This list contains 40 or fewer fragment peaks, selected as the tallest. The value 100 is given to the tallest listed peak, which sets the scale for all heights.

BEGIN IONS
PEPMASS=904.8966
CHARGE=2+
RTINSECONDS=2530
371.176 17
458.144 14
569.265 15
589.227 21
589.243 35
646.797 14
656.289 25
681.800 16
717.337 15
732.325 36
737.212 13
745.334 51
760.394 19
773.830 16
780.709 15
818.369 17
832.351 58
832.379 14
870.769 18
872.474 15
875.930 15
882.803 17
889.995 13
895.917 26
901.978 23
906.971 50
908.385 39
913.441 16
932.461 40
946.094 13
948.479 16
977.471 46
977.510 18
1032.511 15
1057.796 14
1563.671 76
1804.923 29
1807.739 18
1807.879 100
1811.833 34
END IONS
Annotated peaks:
589.227,b5
832.351,b8
977.471,y8
1563.671,b14
Matches:
#1 C[Carbamidomethyl]LEDAGVSPEEVNYIN (weak)
Precursor neutral mass: 1807.779 Da

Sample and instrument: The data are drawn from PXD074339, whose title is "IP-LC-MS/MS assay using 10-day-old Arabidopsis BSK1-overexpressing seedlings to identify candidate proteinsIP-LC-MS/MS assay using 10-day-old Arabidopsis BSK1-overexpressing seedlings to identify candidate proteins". Organism(s): Arabidopsis thaliana. Conditions of this sample: material: seedlings; time: 10 days; extract: anti-GFP immunoprecipitation. Digestion was done with trypsin. Note that the data were acquired on timsTOF Pro with CID fragmentation.